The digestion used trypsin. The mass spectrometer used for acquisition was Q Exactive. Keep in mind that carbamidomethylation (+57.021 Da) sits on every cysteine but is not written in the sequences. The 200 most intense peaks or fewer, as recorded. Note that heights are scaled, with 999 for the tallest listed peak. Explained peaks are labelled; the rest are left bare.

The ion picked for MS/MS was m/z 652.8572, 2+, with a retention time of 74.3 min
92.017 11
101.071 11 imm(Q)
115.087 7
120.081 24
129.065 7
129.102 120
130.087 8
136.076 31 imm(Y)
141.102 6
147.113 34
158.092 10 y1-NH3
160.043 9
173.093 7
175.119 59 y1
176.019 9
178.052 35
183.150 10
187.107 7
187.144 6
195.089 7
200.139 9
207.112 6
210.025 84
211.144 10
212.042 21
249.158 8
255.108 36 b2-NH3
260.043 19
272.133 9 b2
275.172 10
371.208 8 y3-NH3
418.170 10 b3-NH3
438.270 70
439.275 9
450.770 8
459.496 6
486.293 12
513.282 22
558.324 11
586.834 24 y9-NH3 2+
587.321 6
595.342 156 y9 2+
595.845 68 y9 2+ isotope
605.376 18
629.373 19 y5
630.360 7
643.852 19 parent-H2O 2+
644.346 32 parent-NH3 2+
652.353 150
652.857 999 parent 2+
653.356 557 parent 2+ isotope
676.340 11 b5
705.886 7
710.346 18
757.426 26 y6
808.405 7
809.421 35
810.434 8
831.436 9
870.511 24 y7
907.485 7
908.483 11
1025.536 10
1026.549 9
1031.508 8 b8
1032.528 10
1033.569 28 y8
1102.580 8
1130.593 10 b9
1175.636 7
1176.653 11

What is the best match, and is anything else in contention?
DRYLQLQNVR
Match confidence: confident

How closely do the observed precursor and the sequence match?
Theoretical m/z 652.8571; mass error +0.1 ppm.

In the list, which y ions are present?
y1, y5, y6, y7, y8 and y9.